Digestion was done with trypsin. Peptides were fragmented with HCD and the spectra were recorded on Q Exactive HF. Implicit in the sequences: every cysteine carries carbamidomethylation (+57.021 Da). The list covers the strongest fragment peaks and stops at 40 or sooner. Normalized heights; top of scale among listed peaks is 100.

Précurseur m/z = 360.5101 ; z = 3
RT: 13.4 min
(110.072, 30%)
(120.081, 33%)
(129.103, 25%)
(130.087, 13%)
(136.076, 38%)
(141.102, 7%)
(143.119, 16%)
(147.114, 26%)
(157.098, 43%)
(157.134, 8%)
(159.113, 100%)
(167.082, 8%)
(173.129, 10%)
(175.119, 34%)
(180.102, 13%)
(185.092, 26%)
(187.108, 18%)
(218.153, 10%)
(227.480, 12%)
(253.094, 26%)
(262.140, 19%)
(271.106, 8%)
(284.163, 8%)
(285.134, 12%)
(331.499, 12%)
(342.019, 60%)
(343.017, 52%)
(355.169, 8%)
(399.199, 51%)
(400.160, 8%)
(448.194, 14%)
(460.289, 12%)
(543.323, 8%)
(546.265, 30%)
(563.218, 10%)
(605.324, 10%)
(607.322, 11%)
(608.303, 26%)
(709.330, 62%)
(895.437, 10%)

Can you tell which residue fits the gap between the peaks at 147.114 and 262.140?
With a residue mass of 115.027, aspartate (D) matches the gap of 115.026.

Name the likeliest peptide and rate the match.
SPSVYFHDK (secure, 99%)

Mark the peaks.
147.11 = y1+ | 262.14 = y2+ | 399.20 = y3+ | 546.27 = y4+ | 709.33 = y5+ | 355.17 = y5++ | 895.44 = y7+ | 331.50 = y8+++ | 185.09 = b2+ | 129.10 = y1-H2O+ | 130.09 = y1-NH3+ | 167.08 = b2-H2O+ | 157.10 = a2+ | 159.11 = int(SV-CO) | 187.11 = int(SV) | 253.09 = int(HD) | 284.16 = int(PSV) | 285.13 = int(FH) | 400.16 = int(FHD) | 110.07 = imm H | 120.08 = imm F | 136.08 = imm Y